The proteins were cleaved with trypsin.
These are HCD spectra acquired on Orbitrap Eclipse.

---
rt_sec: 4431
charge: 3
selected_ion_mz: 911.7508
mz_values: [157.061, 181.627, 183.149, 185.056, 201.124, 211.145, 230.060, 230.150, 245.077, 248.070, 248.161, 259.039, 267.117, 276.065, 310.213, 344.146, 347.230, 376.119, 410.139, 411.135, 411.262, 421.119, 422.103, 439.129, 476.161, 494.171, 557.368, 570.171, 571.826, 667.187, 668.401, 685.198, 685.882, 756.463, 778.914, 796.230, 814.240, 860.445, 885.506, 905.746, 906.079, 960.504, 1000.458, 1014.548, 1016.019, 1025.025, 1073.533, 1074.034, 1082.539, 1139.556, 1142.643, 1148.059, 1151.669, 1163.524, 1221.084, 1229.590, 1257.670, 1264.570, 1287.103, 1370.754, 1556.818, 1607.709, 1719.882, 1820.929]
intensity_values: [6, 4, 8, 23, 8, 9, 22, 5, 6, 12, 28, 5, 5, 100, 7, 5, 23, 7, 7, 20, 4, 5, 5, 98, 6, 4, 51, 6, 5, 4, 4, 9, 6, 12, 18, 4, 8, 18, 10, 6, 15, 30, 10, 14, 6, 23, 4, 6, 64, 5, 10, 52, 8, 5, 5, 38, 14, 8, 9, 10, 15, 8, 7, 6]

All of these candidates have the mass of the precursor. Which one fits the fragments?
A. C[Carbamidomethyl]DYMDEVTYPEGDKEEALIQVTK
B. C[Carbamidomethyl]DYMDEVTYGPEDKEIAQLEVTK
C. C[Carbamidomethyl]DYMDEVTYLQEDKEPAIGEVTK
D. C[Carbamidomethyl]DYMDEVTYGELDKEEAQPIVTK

Option D. In terms of matched b and y ions, the counts are 18 for A, 18 for B, 18 for C and 27 for D.

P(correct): 99%
Interpreted peaks: int. PI-CO 183.149; int. VT 201.124; int. PI 211.145; y2-H2O 230.150; int. DE 245.077; a2 248.070; y2 248.161; b2 276.065; int. PIV 310.213; int. DEV 344.146; y3 347.230; int. MDE 376.119; int. DYM 410.139; a3 411.135; int. PIVT 411.262; b3-H2O 421.119; b3 439.129; y5 557.368; b4 570.171; y10²⁺ 571.826; b5-H2O 667.187; y6-NH3 668.401; b5 685.198; y12²⁺ 685.882; y7 756.463; y14²⁺ 778.914; b6-H2O 796.230; b6 814.240; y15²⁺ 860.445; y8 885.506; p-H2O³⁺ 905.746; p-NH3³⁺ 906.079; y17²⁺ 960.504; y9 1014.548; y18-H2O²⁺ 1016.019; y18²⁺ 1025.025; y19-H2O²⁺ 1073.533; y19-NH3²⁺ 1074.034; y19²⁺ 1082.539; y20-NH3²⁺ 1139.556; y10 1142.643; y20²⁺ 1148.059; y21-NH3²⁺ 1221.084; y21²⁺ 1229.590; y11 1257.670; y22²⁺ 1287.103; y12 1370.754; y14 1556.818; y15 1719.882; y16 1820.929